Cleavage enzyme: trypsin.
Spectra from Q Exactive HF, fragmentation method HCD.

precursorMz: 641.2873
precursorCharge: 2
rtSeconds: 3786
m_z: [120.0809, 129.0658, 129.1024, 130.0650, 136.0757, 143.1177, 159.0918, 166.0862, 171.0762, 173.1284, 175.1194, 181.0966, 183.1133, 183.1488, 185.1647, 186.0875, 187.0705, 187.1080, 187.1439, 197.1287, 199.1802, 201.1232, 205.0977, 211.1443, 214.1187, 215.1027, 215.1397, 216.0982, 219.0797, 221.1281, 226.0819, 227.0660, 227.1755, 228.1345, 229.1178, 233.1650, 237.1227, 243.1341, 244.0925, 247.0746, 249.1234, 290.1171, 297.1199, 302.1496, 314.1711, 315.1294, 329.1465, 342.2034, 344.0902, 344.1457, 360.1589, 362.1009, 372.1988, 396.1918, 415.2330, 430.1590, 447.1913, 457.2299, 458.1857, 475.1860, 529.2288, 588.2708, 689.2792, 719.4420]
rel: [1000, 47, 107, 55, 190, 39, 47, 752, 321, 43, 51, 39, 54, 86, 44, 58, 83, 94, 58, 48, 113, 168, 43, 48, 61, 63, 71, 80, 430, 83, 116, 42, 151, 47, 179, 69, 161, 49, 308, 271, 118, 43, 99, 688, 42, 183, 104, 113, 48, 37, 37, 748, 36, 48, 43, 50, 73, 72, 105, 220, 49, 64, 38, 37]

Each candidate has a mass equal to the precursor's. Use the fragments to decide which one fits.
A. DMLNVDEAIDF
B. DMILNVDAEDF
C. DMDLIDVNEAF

DMDLIDVNEAF, listed as C. The b and y ions that match come to 3 for A, 3 for B and 6 for C.

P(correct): 0.99
Fragment assignments: 120.0809 = F immonium | 166.0862 = y1 | 362.1009 = b3 | 219.0797 = a2 | 244.0925 = internal NE | 247.0746 = b2 | 475.1860 = b4 | 315.1294 = internal NEA | 229.1178 = internal DL | 201.1232 = internal DL-CO | 237.1227 = y2 | 227.1755 = internal LI | 226.0819 = internal NE-H2O | 342.2034 = internal DLI | 199.1802 = internal LI-CO | 458.1857 = internal DVNE | 329.1465 = internal DVN | 297.1199 = internal NEA-H2O | 187.1080 = internal DV-CO | 216.0982 = internal NE-CO | 447.1913 = a4 | 457.2299 = internal DLID | 588.2708 = b5 | 215.1027 = internal DV | 214.1187 = internal VN | 344.0902 = b3-H2O | 360.1589 = internal MDL